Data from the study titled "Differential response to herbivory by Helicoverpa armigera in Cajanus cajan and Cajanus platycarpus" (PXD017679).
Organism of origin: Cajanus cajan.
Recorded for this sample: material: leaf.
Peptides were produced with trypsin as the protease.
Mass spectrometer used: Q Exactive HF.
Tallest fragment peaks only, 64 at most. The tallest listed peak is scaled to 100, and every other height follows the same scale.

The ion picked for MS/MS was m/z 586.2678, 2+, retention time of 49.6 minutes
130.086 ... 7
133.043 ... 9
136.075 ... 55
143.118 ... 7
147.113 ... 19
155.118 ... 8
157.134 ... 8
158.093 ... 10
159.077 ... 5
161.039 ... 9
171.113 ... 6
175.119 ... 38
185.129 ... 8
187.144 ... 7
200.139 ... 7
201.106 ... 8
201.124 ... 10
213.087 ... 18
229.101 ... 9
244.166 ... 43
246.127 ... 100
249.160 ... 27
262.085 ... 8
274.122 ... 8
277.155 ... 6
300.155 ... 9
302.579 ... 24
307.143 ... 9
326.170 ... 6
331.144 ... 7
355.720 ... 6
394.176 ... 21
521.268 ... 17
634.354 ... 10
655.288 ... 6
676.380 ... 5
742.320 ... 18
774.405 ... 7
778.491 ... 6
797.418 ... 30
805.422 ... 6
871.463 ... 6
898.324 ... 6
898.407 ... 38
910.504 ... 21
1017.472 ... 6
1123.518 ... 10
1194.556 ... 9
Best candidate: C[Carbamidomethyl]IGVSNFSC[Carbamidomethyl]K
Probability correct: 99%
Competing matches: -
Modifications: carbamidomethylation on C1 and carbamidomethylation on C9
Elemental formula: C48H78N14O16S2
Calculated mass: 1170.5162 Da
Intensity explained: 33%
Source protein: NAD(P)H-dependent 6'-deoxychalcone synthase (KK1_048037, A0A151QMS2)
Residues: 162-171
Interpreted peaks: y1-NH3 = 130.086; a1 = 133.043; y1 = 147.113; a2 = 246.127; b2 = 274.122; y2 = 307.143; b3 = 331.144; y3 = 394.176; y5 = 655.288; y6 = 742.320; y8 = 898.407